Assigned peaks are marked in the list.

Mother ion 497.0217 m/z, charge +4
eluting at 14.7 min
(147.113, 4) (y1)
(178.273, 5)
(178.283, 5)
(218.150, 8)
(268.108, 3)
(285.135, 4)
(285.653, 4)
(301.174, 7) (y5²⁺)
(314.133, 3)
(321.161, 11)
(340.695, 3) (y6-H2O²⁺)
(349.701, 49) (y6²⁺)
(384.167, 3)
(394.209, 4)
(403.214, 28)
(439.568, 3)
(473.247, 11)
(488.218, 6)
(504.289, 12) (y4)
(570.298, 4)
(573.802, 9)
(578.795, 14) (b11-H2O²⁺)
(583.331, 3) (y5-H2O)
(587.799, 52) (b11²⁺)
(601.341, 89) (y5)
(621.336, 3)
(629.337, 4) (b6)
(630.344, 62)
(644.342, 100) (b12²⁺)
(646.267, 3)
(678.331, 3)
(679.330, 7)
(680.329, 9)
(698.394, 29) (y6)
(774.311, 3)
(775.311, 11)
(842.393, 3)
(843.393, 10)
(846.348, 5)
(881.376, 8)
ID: RLNSASQRSSSLPPSNRK
Match probability: 0.90
PTMs: none | Chemical formula: C80H141N31O28 | Mass error: +0.7 ppm | Explained intensity: 61% | Bond coverage: 6 of 17 | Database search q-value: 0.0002 | Protein match: M-phase phosphoprotein 9 (MPHOSPH9, Q99550) | Location: 948-965 | Protein's organism: Homo sapiens | Neutral mass: 1984.058 Da

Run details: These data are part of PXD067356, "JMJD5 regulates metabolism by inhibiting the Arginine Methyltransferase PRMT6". The study covers Homo sapiens and Mus musculus. The sample: genotype: JMJD5 wild type. The proteins were cleaved with trypsin. Instrument = Orbitrap Fusion Lumos; fragmentation = HCD.